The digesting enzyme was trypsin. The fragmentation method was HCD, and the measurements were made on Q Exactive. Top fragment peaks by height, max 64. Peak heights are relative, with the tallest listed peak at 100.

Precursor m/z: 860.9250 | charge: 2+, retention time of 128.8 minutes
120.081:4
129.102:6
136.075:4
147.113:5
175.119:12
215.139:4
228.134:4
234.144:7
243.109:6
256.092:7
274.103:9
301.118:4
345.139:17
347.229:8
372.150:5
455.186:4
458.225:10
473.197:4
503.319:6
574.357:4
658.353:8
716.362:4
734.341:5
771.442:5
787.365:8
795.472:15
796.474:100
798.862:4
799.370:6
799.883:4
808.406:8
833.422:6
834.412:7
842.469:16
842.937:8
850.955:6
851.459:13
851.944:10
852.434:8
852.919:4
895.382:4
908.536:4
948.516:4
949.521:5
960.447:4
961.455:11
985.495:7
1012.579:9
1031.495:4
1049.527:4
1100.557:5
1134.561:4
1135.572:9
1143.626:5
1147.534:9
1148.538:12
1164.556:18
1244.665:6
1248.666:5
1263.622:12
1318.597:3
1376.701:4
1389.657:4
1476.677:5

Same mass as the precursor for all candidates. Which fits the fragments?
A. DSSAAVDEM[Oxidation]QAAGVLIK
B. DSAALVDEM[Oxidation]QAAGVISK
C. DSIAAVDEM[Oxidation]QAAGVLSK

It's B: DSAALVDEM[Oxidation]QAAGVISK.

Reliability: 0.99
Peak labels:
m/z 129.102: y1-H2O
m/z 147.113: y1
m/z 228.134: internal-AGV
m/z 234.144: y2
m/z 256.092: b3-H2O
m/z 274.103: b3
m/z 345.139: b4
m/z 347.229: y3
m/z 458.225: b5
m/z 503.319: y5
m/z 574.357: y6
m/z 1049.527: y10
m/z 1100.557: y11-CH4SO
m/z 1147.534: y11-NH3
m/z 1148.538: y11-NH3 isotope
m/z 1164.556: y11
m/z 1263.622: y12
m/z 1376.701: y13